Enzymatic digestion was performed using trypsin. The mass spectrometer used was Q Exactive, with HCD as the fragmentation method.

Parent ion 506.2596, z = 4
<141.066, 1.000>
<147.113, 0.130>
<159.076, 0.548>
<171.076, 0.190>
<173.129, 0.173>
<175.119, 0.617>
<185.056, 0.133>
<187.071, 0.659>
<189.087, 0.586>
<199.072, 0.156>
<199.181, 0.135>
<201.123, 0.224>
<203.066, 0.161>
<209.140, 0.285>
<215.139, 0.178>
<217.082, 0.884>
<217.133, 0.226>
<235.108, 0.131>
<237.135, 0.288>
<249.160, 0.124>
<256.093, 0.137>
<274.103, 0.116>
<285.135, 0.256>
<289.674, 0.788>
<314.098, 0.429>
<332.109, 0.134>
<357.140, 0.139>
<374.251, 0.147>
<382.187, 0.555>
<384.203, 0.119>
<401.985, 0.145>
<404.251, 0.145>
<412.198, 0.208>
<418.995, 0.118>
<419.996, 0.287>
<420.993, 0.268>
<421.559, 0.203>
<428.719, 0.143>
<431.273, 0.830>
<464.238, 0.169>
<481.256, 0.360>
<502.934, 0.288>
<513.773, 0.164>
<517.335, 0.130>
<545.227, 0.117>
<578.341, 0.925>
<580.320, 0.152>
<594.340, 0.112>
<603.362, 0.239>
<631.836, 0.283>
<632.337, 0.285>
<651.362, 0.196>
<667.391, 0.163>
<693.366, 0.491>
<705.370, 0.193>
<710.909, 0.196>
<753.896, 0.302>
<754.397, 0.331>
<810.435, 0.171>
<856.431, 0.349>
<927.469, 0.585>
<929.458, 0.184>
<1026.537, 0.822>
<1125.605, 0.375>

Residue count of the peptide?
Length: 18 residues.

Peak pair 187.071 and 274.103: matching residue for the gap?
Between the peaks lies a gap of 87.032, matching serine (S), for which the residue mass is 87.032.

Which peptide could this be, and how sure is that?
#1 ADSELPFHVVAYDFGAKR, probability 99%

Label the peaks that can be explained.
y1 175.12, y3 374.25, y4 431.27, y5 578.34, y5++ 289.67, y6 693.37, y7 856.43, y7++ 428.72, y8 927.47, y8++ 464.24, y9 1026.54, y9++ 513.77, y10 1125.61, y11++ 631.84, y11+++ 421.56, y12++ 705.37, y13++ 753.90, y13+++ 502.93, y14++ 810.44, b2 187.07, b3 274.10, b3-H2O 256.09, a2 159.08, internal DS-H2O 185.06, internal SE-CO 189.09, internal SE-H2O 199.07, internal DS 203.07, internal HV-CO 209.14, internal SE 217.08, internal AY 235.11, internal HV 237.14, internal FH 285.14, internal DSE-H2O 314.10, internal DSE 332.11, internal PFH 382.19, internal FHV 384.20, internal PFHV 481.26, internal PFHVV 580.32, internal PFHVVA 651.36, y11++ isotope 632.34, y13++ isotope 754.40